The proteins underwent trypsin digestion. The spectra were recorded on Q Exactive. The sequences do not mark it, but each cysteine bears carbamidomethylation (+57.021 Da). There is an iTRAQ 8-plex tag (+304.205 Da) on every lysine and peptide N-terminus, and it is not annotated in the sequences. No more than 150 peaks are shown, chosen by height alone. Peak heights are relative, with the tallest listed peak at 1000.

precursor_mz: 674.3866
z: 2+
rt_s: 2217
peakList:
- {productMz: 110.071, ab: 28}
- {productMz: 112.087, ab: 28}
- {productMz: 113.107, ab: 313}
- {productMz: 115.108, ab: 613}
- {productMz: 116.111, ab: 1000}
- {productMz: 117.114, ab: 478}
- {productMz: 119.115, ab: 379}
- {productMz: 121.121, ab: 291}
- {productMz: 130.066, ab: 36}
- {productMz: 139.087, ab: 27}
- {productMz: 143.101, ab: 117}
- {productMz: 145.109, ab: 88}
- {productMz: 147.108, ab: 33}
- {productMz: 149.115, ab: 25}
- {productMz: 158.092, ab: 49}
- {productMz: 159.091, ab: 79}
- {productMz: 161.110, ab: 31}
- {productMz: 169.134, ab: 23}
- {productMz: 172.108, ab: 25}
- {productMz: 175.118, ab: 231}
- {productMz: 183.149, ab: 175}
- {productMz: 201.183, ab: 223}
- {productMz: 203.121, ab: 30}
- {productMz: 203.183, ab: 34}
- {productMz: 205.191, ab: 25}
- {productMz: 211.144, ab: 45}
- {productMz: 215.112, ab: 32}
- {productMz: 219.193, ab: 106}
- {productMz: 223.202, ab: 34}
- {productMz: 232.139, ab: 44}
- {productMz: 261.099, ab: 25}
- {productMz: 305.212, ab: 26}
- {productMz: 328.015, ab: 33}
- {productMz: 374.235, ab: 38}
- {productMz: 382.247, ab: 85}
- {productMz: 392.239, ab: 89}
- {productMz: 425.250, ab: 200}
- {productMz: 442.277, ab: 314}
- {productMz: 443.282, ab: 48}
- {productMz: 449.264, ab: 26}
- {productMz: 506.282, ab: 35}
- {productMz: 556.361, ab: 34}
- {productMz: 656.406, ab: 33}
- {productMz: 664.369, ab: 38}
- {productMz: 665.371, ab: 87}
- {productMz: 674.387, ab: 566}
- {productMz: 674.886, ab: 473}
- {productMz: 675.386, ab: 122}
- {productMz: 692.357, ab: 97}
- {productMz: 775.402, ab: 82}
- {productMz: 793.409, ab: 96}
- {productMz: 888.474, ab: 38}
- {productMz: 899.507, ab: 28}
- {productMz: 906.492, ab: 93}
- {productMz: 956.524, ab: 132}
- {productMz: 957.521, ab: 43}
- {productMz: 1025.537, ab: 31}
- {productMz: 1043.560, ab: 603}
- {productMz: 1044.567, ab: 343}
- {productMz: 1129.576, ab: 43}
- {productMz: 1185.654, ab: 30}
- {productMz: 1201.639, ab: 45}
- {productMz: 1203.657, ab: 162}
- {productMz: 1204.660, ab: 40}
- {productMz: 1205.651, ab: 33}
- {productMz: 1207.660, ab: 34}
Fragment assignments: 175.118 (y1), 232.139 (y2), 442.277 (y4), 656.406 (y6), 899.507 (y8), 956.524 (y9), 392.239 (b1), 449.264 (b2), 506.282 (b3), 692.357 (b4), 793.409 (b5), 906.492 (b6), 158.092 (y1-NH3), 215.112 (y2-NH3), 425.250 (y4-NH3), 775.402 (b5-H2O), 888.474 (b6-H2O), 664.369 (a4), 665.371 (parent-H2O++), 674.387 (parent++), 183.149 (int IP-CO), 211.144 (int IP), 112.087 (Imm-R-NH3), 159.091 (Imm-W), 305.212 (cleaved tag), 113.107 (reporter), 115.108 (reporter), 116.111 (reporter), 117.114 (reporter), 119.115 (reporter), 121.121 (reporter), 443.282 (y4 M+1), 674.886 (parent++ M+1), 675.386 (parent++ M+2), 957.521 (y9 M+1)
ID: SGGWTIPIGR
P(correct): 99%
Not ruled out: none close
PTMs: only the fixed ones; Chemical formula: C54[13C]7H98N17[15N]O16; Bond coverage: 8 of 9; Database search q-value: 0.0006; Observed mass: 1346.759 Da; Stretches of unproven order: P7-I8